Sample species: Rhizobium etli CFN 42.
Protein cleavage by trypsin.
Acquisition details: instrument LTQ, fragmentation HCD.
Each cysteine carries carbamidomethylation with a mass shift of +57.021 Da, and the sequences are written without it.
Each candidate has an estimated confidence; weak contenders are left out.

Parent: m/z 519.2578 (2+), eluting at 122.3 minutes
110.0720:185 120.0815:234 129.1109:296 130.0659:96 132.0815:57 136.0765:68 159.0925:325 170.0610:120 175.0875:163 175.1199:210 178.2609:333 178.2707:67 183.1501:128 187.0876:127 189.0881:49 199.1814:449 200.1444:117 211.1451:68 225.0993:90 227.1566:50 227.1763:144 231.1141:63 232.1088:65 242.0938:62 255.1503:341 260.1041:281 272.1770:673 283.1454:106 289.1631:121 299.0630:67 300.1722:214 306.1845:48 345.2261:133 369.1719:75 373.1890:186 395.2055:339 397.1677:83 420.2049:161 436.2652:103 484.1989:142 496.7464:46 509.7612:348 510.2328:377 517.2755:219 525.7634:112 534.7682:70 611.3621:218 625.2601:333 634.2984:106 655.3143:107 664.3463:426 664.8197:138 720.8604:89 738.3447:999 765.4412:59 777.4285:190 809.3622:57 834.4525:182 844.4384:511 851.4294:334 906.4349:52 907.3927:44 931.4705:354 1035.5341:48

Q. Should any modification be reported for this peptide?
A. Yes. Present: deamidation on N5.

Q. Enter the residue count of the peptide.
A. The peptide is 8 residues long.

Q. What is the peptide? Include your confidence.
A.
1) WLLDN[Deamidated]GYR | 99%

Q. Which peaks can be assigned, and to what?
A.
136.0765 imm Y
159.0925 imm W
175.1199 y1
272.1770 a2
300.1722 b2
395.2055 y3
510.2328 y4
625.2601 y5
738.3447 y6
851.4294 y7

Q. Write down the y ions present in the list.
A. y1, y3, y4, y5, y6 and y7.